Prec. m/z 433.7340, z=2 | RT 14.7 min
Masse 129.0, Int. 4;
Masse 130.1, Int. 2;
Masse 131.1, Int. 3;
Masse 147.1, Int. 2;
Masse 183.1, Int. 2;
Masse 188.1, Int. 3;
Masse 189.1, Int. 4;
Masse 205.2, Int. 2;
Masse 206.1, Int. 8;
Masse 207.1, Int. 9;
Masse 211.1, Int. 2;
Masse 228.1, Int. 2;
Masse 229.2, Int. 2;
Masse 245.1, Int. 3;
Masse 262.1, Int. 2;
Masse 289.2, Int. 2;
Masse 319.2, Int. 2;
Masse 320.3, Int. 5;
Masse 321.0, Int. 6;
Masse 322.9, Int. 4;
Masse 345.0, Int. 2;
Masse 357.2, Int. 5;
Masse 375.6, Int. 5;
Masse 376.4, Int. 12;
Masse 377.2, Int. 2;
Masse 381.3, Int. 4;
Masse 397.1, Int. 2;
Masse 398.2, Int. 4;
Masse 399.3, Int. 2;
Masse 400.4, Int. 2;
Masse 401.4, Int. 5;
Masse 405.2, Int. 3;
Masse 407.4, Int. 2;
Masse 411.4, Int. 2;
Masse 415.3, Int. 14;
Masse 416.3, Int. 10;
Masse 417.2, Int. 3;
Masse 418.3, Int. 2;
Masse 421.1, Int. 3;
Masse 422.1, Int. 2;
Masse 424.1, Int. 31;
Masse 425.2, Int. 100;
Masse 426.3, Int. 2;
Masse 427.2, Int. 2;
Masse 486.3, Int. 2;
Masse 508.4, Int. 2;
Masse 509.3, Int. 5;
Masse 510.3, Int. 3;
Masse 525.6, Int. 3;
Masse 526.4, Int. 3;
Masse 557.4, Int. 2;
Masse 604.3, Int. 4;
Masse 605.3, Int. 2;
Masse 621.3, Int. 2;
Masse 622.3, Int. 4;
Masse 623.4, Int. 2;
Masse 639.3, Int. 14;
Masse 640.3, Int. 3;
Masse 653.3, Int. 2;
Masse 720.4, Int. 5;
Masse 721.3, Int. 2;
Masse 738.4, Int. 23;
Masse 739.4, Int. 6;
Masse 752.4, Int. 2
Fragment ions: 381.3 is y3, 639.3 is y5, 320.3 is y5(2+), 738.4 is y6, 357.2 is b3, 621.3 is y5-H2O, 622.3 is y5-NH3, 211.1 is b2-NH3, 425.2 is p-H2O(2+), 623.4 is y5-NH3 13C, 640.3 is y5 13C, 739.4 is y6 13C
Suggested sequence: KVEEAYK, high, 99%
Calculated monoisotopic mass: 865.4545 Da
Precursor mass error: -1.3 ppm
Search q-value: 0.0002
Protein: Small ribosomal subunit protein uS2 (rpsB, Q185S8)
Position in protein: 49-55
Precursor neutral mass: 865.453 Da
Order taken from the database: A5-K7

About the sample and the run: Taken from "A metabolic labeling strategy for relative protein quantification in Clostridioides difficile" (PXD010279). Origin (species): Clostridioides difficile 630. Experimental condition: strain: 630Δerm; material: cells; extract: cytosolic protein fraction; medium: brain heart infusion (BHI) complex medium; time: late exponential phase; internal standard: 15N-labelled cells grown on 15N-CDCM. Digestion of the proteins employed trypsin. Instrument: LTQ Orbitrap Velos (fragmentation by CID). The fragment scans are low resolution (about ±0.5 m/z).